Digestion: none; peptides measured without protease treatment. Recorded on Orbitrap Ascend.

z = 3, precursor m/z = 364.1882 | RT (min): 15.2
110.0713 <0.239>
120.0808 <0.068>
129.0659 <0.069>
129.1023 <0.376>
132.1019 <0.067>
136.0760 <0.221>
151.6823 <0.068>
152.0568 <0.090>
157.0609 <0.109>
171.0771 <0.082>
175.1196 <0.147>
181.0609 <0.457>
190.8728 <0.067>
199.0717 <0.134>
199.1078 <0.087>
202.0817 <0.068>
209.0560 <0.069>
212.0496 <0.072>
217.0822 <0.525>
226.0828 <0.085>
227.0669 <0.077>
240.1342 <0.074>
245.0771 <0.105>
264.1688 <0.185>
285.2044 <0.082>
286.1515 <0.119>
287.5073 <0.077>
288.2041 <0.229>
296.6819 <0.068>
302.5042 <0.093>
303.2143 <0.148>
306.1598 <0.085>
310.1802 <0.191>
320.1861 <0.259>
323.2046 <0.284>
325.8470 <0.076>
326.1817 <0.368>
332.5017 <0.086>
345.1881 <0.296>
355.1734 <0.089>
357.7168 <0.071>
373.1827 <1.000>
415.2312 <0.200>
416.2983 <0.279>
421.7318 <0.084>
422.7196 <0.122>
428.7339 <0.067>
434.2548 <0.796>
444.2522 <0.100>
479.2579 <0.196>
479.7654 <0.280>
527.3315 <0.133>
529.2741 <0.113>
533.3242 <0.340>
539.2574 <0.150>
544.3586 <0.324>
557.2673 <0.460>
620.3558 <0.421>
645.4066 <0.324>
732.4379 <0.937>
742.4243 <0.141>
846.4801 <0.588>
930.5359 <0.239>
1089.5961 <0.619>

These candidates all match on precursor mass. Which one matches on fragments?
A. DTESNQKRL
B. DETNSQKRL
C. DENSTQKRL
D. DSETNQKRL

Best fit: C

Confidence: secure
Annotation: 732.4379: y6, 846.4801: y7, 217.0822: a2, 645.4066: y5, 544.3586: y4, 323.2046: y5²⁺, 416.2983: y3, 288.2041: y2, 415.2312: y7-NH3²⁺, 479.2579: y8-H2O²⁺, 264.1688: y4-NH3²⁺, 527.3315: y4-NH3, 245.0771: b2, 227.0669: b2-H2O, 325.8470: y8³⁺, 357.7168: y6-H2O²⁺, 132.1019: y1
Likely also present: RESPSVKRM/3 at m/z 363.87, with 286.1515: b2, 306.1598: y2, 373.1827: b3, 434.2548: y3, 533.3242: y4, 557.2673: b5, 620.3558: y5